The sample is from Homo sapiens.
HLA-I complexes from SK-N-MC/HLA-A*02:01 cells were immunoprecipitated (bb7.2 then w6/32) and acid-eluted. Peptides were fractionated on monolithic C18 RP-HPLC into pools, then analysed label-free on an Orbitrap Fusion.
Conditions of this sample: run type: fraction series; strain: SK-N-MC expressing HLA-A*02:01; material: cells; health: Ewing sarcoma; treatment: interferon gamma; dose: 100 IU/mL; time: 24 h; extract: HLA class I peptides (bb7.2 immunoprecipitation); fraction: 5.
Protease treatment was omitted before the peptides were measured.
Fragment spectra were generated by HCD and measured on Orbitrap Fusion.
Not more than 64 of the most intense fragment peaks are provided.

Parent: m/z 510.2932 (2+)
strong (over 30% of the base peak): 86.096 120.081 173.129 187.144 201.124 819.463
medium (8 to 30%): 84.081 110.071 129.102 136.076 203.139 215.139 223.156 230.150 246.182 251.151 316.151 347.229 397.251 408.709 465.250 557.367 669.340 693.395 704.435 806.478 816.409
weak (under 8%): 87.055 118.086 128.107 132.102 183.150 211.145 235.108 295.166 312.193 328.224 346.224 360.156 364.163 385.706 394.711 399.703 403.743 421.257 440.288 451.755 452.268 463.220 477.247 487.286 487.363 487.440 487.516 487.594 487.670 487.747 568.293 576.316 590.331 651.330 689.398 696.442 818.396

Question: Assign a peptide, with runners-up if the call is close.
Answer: SIDFPLTKV (almost certain, 99%)

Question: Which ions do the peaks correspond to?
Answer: 118.086 (y1), 246.182 (y2), 347.229 (y3), 557.367 (y5), 704.435 (y6), 819.463 (y7), 201.124 (b2), 316.151 (b3), 463.220 (b4), 451.755 (b8^2+), 173.129 (a2), 183.150 (internal PL-CO), 187.144 (internal LT-CO), 211.145 (internal PL), 215.139 (internal LT), 230.150 (internal TK), 312.193 (internal PLT), 360.156 (internal DFP), 440.288 (internal PLTK), 84.081 (imm. K-NH3), 86.096 (imm. L/I), 120.081 (imm. F)

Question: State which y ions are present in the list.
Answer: y1, y2, y3, y5, y6 and y7.

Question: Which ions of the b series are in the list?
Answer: b2, b3, b4 and b8.

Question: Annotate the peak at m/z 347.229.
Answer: Identity of m/z 347.229: y3 - the last 3 residues (TKV), charge 1+.